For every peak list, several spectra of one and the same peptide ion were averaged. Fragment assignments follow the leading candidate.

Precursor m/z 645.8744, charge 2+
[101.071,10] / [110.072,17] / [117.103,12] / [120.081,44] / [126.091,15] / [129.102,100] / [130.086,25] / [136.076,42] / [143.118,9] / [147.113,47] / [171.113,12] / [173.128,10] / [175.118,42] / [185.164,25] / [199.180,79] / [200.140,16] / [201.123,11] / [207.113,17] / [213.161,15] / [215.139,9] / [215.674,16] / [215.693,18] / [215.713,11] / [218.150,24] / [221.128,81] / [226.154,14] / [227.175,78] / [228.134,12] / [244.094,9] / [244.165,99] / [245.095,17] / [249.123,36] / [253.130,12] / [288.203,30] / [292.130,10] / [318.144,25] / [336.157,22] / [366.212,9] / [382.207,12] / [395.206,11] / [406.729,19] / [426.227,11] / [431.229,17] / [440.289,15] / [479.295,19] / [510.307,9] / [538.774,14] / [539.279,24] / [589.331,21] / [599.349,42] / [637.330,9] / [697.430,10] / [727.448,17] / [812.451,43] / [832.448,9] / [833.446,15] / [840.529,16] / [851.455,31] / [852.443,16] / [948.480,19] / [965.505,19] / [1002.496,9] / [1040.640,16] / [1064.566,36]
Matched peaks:
mz,ion
147.11,y1 +K
244.17,y2 +P
440.29,y4 +PV
812.45,y8
406.73,y8^2
965.51,y9 +H[Oxidation]
1064.57,y10 +V
589.33,y11^2 +L
227.18,b2 +LL
479.30,b4 +VH[Oxidation]
851.46,b8
129.10,y1-18
130.09,y1-17
226.15,y2-18
833.45,b8-18
199.18,a2
366.21,internal-LVH[Oxidation]
110.07,imm(H)
Peptide: LLVH[Oxidation]PSTSPVPK [firm]
Backbone bonds with an ion: 7 of 11

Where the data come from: Sample organism: Escherichia coli. MS2 fragmentation method: HCD.